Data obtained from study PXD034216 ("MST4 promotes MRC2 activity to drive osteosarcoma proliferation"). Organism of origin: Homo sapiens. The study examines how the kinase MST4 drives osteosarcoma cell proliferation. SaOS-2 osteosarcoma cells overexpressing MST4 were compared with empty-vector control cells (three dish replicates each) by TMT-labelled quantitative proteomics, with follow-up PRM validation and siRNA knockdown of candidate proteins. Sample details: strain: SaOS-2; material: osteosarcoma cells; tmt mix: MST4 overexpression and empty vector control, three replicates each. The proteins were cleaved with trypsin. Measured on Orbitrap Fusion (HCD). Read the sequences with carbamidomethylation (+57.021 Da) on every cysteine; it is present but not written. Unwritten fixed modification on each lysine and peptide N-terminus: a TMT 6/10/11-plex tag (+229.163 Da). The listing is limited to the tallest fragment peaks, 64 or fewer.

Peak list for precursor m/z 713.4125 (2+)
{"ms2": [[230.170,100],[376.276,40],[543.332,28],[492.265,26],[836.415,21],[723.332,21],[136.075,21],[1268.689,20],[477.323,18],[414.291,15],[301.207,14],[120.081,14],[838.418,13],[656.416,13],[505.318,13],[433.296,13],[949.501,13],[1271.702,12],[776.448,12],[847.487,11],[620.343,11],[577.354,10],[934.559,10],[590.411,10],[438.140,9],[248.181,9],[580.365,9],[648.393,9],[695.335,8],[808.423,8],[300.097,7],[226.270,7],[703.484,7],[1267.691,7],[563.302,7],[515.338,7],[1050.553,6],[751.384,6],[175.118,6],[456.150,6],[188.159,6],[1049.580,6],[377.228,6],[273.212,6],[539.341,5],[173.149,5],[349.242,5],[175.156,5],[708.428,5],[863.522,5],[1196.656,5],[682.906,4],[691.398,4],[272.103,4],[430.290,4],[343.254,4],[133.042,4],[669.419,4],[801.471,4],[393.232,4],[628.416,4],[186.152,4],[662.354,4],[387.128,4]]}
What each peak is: {"376.276": "y1 +K", "477.323": "y2 +T", "590.411": "y3 +I", "863.522": "y5 +CL", "934.559": "y6 +A", "1049.580": "y7 +D", "492.265": "b2 +FD", "563.302": "b3 +A", "723.332": "b4 +C", "836.415": "b5 +L", "949.501": "b6 +I", "1050.553": "b7 +T", "349.242": "a1", "695.335": "a4", "808.423": "a5", "120.081": "imm(F)", "133.042": "imm(C(cam))", "230.170": "cleaved tag"}
Peptide call: FDACLITK [confident, 99%]
PTMs: only the fixed ones | Chemical formula: C59[13C]8H110N12[15N]2O17S | Error: +0.1 ppm | Explained intensity: 45% | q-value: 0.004 | Source protein: CD59 glycoprotein (CD59, P13987) | Residues: 48-55 | Organism: Homo sapiens | Neutral mass: 1424.810 Da | Cleavage: one end was not made by the enzyme | Residues the ladder does not order: none